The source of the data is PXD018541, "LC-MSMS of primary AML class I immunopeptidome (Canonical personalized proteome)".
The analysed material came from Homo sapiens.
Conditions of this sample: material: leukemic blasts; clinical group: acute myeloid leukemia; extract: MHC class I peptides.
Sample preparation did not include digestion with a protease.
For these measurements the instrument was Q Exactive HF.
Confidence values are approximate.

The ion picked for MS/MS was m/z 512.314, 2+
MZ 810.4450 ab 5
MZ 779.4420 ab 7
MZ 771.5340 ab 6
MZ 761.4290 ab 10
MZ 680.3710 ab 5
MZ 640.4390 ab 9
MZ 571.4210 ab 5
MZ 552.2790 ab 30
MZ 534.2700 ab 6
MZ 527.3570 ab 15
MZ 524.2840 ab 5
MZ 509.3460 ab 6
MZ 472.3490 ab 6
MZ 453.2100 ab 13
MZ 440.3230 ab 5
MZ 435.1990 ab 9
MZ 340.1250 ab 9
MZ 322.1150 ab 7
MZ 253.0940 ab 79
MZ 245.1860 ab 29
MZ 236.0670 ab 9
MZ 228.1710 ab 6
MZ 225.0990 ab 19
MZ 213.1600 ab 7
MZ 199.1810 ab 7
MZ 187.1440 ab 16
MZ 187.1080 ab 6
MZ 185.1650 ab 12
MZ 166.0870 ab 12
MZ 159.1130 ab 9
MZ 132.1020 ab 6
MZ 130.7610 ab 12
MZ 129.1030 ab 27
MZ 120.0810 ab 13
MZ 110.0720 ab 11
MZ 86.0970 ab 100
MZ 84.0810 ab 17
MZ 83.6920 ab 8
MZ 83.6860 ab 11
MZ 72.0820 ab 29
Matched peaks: V immonium 72.08; K-NH3 immonium 84.08; L/I immonium 86.10; H immonium 110.07; y1 132.10; internal LV-CO 185.17; internal LV 213.16; a2 225.10; internal VK 228.17; y2 245.19; b2 253.09; b3-H2O 322.12; b3 340.13; b4-H2O 435.20; internal LVKV 440.32; b4 453.21; y4 472.35; a5 524.28; b5-H2O 534.27; b5 552.28; y5 571.42; b6 680.37; b7-H2O 761.43; y7 771.53; b7 779.44
Best hit: DHSLVKVLL
Estimated confidence: 99%
Formula: C47H82N12O13
Calculated monoisotopic mass: 1022.6124 Da
Matched intensity: 73%
Cleavages seen: 7 of 8
From protein: 2-5A-dependent ribonuclease (RNASEL, Q05823)
Protein positions: 313-321